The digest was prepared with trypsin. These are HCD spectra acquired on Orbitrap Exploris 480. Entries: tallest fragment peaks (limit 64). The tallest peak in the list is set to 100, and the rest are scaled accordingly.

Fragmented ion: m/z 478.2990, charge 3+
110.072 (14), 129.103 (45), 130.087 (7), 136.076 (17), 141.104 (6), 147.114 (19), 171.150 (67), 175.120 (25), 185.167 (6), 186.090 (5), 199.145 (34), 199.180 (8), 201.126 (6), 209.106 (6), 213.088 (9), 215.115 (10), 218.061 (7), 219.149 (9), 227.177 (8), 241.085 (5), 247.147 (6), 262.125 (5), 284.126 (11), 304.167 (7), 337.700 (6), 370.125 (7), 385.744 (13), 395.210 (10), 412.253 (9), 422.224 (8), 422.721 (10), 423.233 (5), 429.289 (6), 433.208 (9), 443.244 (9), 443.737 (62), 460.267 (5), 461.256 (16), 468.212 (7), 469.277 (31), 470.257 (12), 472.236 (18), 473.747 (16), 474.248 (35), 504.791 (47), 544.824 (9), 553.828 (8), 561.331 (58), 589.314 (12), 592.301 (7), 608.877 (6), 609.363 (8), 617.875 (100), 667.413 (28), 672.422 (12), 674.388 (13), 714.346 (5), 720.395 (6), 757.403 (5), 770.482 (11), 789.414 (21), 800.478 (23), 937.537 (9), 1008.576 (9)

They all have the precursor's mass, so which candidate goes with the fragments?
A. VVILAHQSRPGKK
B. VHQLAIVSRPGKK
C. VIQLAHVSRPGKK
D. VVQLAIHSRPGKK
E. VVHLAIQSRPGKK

A, namely VVILAHQSRPGKK. Tally of matched b and y ions: 12 for A, 4 for B, 4 for C, 6 for D and 7 for E.

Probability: 99%
Matched peaks:
mz,ion
110.072,H immonium
129.103,y1-H2O+
130.087,y1-NH3+
147.114,y1+
171.150,a2+
199.145,b2+
199.180,IL-CO internal
209.106,AH internal
227.177,IL internal
412.253,y11+++
429.289,y4+
460.267,y8-H2O++
469.277,y8++
504.791,y9++
561.331,y10++
608.877,y11-H2O++
609.363,y11-NH3++
617.875,y11++
667.413,y12++
672.422,y6+
800.478,y7+
937.537,y8+
1008.576,y9+
Apparently also in the isolation window: APDIKEER [z=2] - y1+ 175.120, b3+ 284.126, y3+ 433.208, y5+ 674.388, y6+ 789.414